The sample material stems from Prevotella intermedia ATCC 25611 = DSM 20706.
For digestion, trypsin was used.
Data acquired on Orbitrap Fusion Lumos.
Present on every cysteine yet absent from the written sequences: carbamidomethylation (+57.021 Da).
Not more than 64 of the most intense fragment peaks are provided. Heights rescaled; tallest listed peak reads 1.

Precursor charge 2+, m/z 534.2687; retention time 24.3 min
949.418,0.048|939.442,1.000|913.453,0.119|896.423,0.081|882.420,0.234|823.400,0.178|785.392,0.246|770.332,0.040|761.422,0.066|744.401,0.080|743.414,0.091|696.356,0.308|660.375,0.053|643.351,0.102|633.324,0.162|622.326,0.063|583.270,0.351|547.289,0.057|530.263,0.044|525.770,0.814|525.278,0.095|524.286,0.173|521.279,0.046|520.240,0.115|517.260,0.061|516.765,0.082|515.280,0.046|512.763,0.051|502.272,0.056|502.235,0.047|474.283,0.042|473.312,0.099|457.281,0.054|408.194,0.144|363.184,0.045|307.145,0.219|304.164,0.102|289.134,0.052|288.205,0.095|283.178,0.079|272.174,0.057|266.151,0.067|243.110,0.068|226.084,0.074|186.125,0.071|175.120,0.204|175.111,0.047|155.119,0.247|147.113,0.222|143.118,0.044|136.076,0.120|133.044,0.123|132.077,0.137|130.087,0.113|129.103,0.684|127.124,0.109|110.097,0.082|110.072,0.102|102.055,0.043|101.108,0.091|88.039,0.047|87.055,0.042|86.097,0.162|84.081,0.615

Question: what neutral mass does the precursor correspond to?
Take the m/z, subtract 1.00728, multiply what remains by 2, and you get 1066.523 Da.

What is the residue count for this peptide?
Peptide length = 10 residues.

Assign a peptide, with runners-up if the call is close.
KGGELGYMGR, high, 99%

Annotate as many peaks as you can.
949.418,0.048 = unassigned|939.442,1.000 = y9|913.453,0.119 = unassigned|896.423,0.081 = unassigned|882.420,0.234 = y8|823.400,0.178 = unassigned|785.392,0.246 = unassigned|770.332,0.040 = unassigned|761.422,0.066 = unassigned|744.401,0.080 = unassigned|743.414,0.091 = unassigned|696.356,0.308 = y6|660.375,0.053 = unassigned|643.351,0.102 = unassigned|633.324,0.162 = unassigned|622.326,0.063 = unassigned|583.270,0.351 = y5|547.289,0.057 = unassigned|530.263,0.044 = unassigned|525.770,0.814 = unassigned|525.278,0.095 = unassigned|524.286,0.173 = b6-H2O|521.279,0.046 = unassigned|520.240,0.115 = unassigned|517.260,0.061 = unassigned|516.765,0.082 = unassigned|515.280,0.046 = unassigned|512.763,0.051 = unassigned|502.272,0.056 = unassigned|502.235,0.047 = unassigned|474.283,0.042 = unassigned|473.312,0.099 = unassigned|457.281,0.054 = unassigned|408.194,0.144 = unassigned|363.184,0.045 = y3|307.145,0.219 = unassigned|304.164,0.102 = unassigned|289.134,0.052 = unassigned|288.205,0.095 = unassigned|283.178,0.079 = unassigned|272.174,0.057 = unassigned|266.151,0.067 = unassigned|243.110,0.068 = unassigned|226.084,0.074 = unassigned|186.125,0.071 = b2|175.120,0.204 = y1|175.111,0.047 = unassigned|155.119,0.247 = unassigned|147.113,0.222 = unassigned|143.118,0.044 = unassigned|136.076,0.120 = imm Y|133.044,0.123 = unassigned|132.077,0.137 = unassigned|130.087,0.113 = unassigned|129.103,0.684 = unassigned|127.124,0.109 = unassigned|110.097,0.082 = unassigned|110.072,0.102 = unassigned|102.055,0.043 = imm E|101.108,0.091 = a1|88.039,0.047 = unassigned|87.055,0.042 = unassigned|86.097,0.162 = imm L/I|84.081,0.615 = imm K-NH3

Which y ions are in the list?
y1, y3, y5, y6, y8 and y9.

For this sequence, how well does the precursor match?
We calculate m/z 534.2688, so the error is -0.1 ppm.

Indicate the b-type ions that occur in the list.
b2.